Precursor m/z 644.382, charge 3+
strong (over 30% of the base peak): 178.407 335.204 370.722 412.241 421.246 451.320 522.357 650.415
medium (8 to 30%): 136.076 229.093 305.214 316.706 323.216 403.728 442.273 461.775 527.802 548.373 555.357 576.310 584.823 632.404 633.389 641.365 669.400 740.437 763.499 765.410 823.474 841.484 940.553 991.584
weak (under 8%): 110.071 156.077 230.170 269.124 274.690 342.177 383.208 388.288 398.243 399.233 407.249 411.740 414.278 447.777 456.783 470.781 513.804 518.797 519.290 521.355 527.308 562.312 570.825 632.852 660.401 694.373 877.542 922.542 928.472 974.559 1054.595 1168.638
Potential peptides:
1. [+304.2071]-HLNATVNNLQAK[+304.2071] [0.99]
Modifications: a TMTpro tag on the N-terminus and a TMTpro tag on K12
Chemical formula: C72[13C]14H145N21[15N]4O24
Calculated mass: 1930.1245 Da
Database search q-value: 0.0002
From protein: Protein RUFY3 (RUFY3, Q7L099)
Protein positions: 273-284
Protein's organism: Homo sapiens
Precursor neutral mass: 1930.124 Da
What each peak is: 451.320 (y1); 522.357 (y2); 650.415 (y3); 763.499 (y4); 877.542 (y5); 991.584 (y6); 442.273 (b1); 555.357 (b2); 669.400 (b3); 335.204 (b3++); 740.437 (b4); 370.722 (b4++); 841.484 (b5); 421.246 (b5++); 940.553 (b6); 470.781 (b6++); 1054.595 (b7); 527.802 (b7++); 1168.638 (b8); 584.823 (b8++); 641.365 (b9++); 632.404 (y3-H2O); 633.389 (y3-NH3); 974.559 (y6-NH3); 823.474 (b5-H2O); 412.241 (b5-H2O++); 922.542 (b6-H2O); 461.775 (b6-H2O++); 518.797 (b7-H2O++); 519.290 (b7-NH3++); 576.310 (b8-NH3++); 632.852 (b9-NH3++); 414.278 (a1); 229.093 (NN internal); 342.177 (NNL internal); 110.071 (imm(H)); 305.214 (tag ion)

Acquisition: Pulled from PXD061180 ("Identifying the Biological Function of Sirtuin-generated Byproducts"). The sample is from Homo sapiens. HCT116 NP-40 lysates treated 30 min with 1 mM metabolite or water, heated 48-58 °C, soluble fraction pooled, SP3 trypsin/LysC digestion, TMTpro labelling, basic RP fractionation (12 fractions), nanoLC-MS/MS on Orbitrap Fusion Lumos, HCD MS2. Protease for the digest: trypsin. Fragmentation was carried out by HCD, with Orbitrap Fusion Lumos as the instrument.